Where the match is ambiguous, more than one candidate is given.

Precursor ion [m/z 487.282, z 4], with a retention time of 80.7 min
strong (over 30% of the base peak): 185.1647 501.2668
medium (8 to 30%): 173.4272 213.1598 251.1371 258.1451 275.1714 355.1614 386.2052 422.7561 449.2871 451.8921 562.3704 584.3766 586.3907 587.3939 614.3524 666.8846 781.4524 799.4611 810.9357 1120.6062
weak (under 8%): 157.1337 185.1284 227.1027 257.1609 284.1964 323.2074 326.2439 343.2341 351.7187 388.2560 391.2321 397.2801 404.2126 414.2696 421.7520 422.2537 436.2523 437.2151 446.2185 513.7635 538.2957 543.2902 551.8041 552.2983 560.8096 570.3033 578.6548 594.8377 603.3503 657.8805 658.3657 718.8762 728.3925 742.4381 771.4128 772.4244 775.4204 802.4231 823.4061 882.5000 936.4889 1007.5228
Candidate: IVLAIGHKDLGTNLPEQK (near certain, 99%)
Chemical formula: C87H148N24O26; Bonds covered: 9 of 17; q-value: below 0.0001; Organism: Enterocloster hominis; Measured neutral mass: 1945.099 Da
Fragment annotation:
* 501.2668 = y_4
* 185.1647 = a_2
* 213.1598 = b_2
* 275.1714 = y_2
* 666.8846 = b_13^2+
* 251.1371 = y_4^2+
* 355.1614 = int PEQ
* 258.1451 = y_2-17
* 386.2052 = y_3-18
* 614.3524 = y_5
* 810.9357 = y_15^2+
* 157.1337 = int LA-28
* 257.1609 = y_2-18
* 326.2439 = b_3
* 185.1284 = int LA
* 658.3657 = b_13-17^2+
* 718.8762 = y_13^2+
* 578.6548 = y_16^3+
* 397.2801 = b_4
* 775.4204 = y_14^2+
* 802.4231 = y_15-17^2+
* 227.1027 = int PE
* 728.3925 = y_6
* 657.8805 = b_13-18^2+
* 284.1964 = int VLA
* 404.2126 = y_3
Probably mixed in: HVVLITGGTGLAPVK/3 at m/z 487.96, with y_3 343.2341, y_4 414.2696, b_4 449.2871, b_5 562.3704, y_6 584.3766, y_9 799.4611

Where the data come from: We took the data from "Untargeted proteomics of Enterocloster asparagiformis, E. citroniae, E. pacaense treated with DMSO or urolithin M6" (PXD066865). Conditions of this sample: material: cell lysate; treatment: vehicle (DMSO); time: 4 h. Proteins were digested with trypsin. Data acquired on Orbitrap Fusion.